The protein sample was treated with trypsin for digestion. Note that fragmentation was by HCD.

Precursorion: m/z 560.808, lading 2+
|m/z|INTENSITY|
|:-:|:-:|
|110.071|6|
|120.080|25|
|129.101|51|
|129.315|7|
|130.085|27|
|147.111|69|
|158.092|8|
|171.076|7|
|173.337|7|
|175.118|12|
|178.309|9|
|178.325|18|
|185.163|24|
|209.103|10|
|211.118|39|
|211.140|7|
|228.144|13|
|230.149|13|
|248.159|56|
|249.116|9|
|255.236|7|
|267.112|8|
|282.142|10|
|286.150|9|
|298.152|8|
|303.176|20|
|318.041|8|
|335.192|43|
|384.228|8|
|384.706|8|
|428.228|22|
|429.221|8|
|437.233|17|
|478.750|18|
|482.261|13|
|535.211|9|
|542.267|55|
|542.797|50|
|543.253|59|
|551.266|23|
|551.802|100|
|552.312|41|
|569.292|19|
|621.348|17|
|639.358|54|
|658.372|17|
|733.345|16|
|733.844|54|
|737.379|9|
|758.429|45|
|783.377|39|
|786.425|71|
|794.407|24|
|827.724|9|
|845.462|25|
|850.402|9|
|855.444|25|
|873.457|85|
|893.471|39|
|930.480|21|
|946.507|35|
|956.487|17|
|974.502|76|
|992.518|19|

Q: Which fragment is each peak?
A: 147.11 y1+ +K; 248.16 y2+ +T; 335.19 y3+ +S; 482.26 y4+ +F; 569.29 y5+ +S; 737.38 y7+ +PA; 794.41 y8+ +G; 893.47 y9+ +V; 228.14 b2+ +AR; 639.36 b7+; 786.43 b8+ +F; 873.46 b9+ +S; 437.23 b9++; 974.50 b10+ +T; 129.10 y1-H2O+; 130.09 y1-NH3+; 230.15 y2-H2O+; 211.12 b2-NH3+; 621.35 b7-H2O+; 384.71 b8-H2O++; 855.44 b9-H2O+; 428.23 b9-H2O++; 956.49 b10-H2O+; 478.75 b10-H2O++; 758.43 a8+; 845.46 a9+; 946.51 a10+; 551.80 prec-H2O++; 120.08 immonium F

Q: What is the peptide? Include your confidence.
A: ARVGPASFSTK
ID confidence: 99%
Could also be: none